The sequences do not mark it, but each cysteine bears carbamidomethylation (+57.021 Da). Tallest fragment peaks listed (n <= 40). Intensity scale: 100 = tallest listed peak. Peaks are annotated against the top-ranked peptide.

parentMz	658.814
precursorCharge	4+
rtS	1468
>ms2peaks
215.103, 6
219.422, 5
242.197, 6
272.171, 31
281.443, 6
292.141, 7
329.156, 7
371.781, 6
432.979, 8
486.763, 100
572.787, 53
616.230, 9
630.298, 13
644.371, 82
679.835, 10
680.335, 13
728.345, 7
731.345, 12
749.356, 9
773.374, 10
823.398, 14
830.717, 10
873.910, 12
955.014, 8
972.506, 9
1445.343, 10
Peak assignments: y6 (644.37), y9^2 +GRD (486.76), y11^2 +GN(deam) (572.79), y12^2 +D (630.30), y13^2 +V (679.84), y16^2 +TAD (823.40), y17^2 +T (873.91), y22^3 (773.37), y24^3 +DG (830.72), b8 (749.36), y14-H2O^2 (728.35), b8-H2O (731.35), int DV (215.10), int GPH (292.14), int N(deam)GR (329.16), y13^2 isotope (680.34)
Peptide candidates:
1) AADGPHTVHTTADVDGN(deam)GRDPATSIR (prob. 0.90)
Mods: deamidation on N17 | Formula: C107H170N36O42 | Share of listed intensity explained: 79% | Backbone bonds with an ion: 10 of 25 | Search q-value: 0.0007 | Residues whose order the peaks leave open: D3-G4, P5-V8, T11-D13, G16-N17, G18-D20, P21-R26

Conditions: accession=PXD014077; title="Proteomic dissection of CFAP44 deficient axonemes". The sample originates from Leishmania mexicana MHOM/GT/2001/U1103. Recorded for this sample: strain: MHOM/GT/2001/U1103 Cas9 T7; material: flagellar skeletons (axonemes) of promastigotes; genotype: parental (Cas9 T7); extract: detergent- and salt-insoluble flagellar skeleton fraction. Cleavage enzyme: trypsin. MS2 spectra: HCD, acquired on Q Exactive.